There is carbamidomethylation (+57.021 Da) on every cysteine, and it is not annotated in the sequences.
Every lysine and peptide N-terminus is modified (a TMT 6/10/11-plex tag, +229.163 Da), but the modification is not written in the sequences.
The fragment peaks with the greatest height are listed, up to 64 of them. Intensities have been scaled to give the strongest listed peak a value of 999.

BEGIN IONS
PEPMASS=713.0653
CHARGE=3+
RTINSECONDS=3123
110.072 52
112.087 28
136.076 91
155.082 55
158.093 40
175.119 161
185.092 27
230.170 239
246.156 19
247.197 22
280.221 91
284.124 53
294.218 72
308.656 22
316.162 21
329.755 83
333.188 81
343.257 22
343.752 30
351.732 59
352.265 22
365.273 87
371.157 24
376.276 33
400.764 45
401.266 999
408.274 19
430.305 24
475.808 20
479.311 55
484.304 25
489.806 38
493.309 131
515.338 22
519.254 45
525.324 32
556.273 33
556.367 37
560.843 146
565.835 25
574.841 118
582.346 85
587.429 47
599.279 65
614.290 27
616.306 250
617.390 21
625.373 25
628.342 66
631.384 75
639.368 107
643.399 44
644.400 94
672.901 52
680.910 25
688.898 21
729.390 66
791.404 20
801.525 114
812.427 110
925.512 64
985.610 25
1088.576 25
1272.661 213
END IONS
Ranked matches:
1. KVDPSYLM(ox)LPGESAR (almost certain)
Formula: C89[13C]8H159N21[15N]2O28S; Precursor mass error: +4.0 ppm; Intensity explained: 69%; Bond coverage: 12 of 14; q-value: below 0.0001; Source protein: Titin (Ttn, A2ASS6); Protein positions: 4630-4644; Organism: Mus musculus; Neutral mass: 2136.174 Da; Order not shown by the fragments: P4-S5, G11-E12
Peak identities: 175.119 (y(1) +R), 246.156 (y(2) +A), 333.188 (y(3) +S), 519.254 (y(5) +GE), 616.306 (y(6) +P), 308.656 (y(6)++), 729.390 (y(7) +L), 587.429 (b(1) +K), 294.218 (b(1)++), 343.752 (b(2)++ +V), 801.525 (b(3) +D), 401.266 (b(3)++), 985.610 (b(5) +PS), 493.309 (b(5)++), 574.841 (b(6)++ +Y), 631.384 (b(7)++ +L), 158.093 (y(1)-NH3), 316.162 (y(3)-NH3), 599.279 (y(6)-NH3), 812.427 (y(8)-CH4SO), 925.512 (y(9)-CH4SO), 1088.576 (y(10)-CH4SO), 1272.661 (y(12)-CH4SO), 484.304 (b(5)-H2O++), 565.835 (b(6)-H2O++), 155.082 (internal-PG), 185.092 (internal-PS), 284.124 (internal-PGE), 371.157 (internal-PGES), 112.087 (immonium R-NH3), 136.076 (immonium Y), 230.170 (whole tag)

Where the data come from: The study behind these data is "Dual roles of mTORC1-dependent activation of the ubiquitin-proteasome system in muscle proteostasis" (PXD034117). Taxonomy: Mus musculus. The sample: material: skeletal muscle. The peptides result from digestion with trypsin. Recorded on Q Exactive HF.